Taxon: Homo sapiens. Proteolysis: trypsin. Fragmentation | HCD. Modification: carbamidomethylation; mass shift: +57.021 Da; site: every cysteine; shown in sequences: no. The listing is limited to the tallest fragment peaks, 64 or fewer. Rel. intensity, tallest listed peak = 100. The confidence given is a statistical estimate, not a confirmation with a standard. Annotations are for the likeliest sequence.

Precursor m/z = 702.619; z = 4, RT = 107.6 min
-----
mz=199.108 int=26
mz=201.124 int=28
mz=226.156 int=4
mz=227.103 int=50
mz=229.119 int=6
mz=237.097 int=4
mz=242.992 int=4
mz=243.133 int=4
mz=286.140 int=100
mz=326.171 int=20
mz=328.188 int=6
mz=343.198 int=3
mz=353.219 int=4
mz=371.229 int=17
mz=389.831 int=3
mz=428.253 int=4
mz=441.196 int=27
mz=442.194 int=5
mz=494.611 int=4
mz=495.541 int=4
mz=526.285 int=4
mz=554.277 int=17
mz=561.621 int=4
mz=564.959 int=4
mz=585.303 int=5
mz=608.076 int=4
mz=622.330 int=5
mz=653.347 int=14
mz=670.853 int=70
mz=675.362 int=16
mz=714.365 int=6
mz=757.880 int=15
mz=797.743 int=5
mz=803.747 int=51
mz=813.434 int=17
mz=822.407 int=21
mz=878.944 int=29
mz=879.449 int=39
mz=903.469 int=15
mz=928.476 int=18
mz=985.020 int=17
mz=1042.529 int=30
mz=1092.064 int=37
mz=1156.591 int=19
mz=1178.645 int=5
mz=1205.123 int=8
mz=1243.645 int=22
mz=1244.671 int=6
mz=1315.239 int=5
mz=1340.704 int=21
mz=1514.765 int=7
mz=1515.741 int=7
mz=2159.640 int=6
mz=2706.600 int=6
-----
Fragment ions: [(675.36, "y5"), (903.47, "y7"), (1243.65, "y10"), (622.33, "y10^2+"), (1340.70, "y11"), (670.85, "y11^2+"), (714.37, "y12^2+"), (1514.77, "y13"), (757.88, "y13^2+"), (822.41, "y14^2+"), (878.94, "y15^2+"), (928.48, "y16^2+"), (985.02, "y17^2+"), (1042.53, "y18^2+"), (1092.06, "y19^2+"), (1156.59, "y20^2+"), (1205.12, "y21^2+"), (803.75, "y21^3+"), (286.14, "b3"), (199.11, "internal PE-CO"), (201.12, "internal LD-CO"), (226.16, "internal PK"), (227.10, "internal PE"), (229.12, "internal LD"), (243.13, "internal IQ[+0.9840]"), (326.17, "internal DIP"), (328.19, "internal VDL"), (343.20, "internal KDV"), (441.20, "internal PEVD"), (653.35, "internal PEVDLV"), (879.45, "y15^2+ M+1")]
Rank 1: GLDIPEVDLVIQ[+0.9840]SSPPKDVESYIHR
How sure: 0.99
Not ruled out: -
Mods: deamidation on Q12; Explained intensity: 83%; Protein match: Nucleolar RNA helicase 2 (DDX21, Q9NR30); Neutral mass: 2806.447 Da; Residues whose order the peaks leave open: G1-D3, P16-D18, V19-E20, S21-R25